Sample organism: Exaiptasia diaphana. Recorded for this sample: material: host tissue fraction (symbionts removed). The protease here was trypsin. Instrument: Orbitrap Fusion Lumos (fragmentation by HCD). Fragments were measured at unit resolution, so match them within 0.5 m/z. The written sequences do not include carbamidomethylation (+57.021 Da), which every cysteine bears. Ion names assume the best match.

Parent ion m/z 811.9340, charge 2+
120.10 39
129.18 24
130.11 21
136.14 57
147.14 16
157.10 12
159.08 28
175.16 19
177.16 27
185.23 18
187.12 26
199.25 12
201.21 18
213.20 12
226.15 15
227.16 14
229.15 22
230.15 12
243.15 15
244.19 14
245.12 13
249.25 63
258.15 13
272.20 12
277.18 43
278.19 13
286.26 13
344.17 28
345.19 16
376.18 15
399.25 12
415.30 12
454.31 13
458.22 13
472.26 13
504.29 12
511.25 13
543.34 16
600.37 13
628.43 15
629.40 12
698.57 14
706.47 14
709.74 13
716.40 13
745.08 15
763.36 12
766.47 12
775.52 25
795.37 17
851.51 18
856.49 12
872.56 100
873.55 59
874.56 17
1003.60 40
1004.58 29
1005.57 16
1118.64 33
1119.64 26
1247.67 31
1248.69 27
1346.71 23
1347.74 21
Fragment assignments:
175.16 → y1
458.22 → y4
628.43 → y6
775.52 → y7
872.56 → y8
1003.60 → y9
1118.64 → y10
1247.67 → y11
1346.71 → y12
277.18 → b2
376.18 → b3
157.10 → y1-H2O
229.15 → y2-NH3
249.25 → a2
120.10 → immonium F
873.55 → y8 M+1
1004.58 → y9 M+1
1119.64 → y10 M+1
1248.69 → y11 M+1
1347.74 → y12 M+1
Potential peptides:
1. YIVEDMPFGLIVAR, 99%
Theoretical neutral mass: 1621.8538 Da
Mass error: -0.2 ppm
Bonds covered: 9 of 13
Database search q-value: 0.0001
Order taken from the database: Y1-I2, G9-L10, I11-A13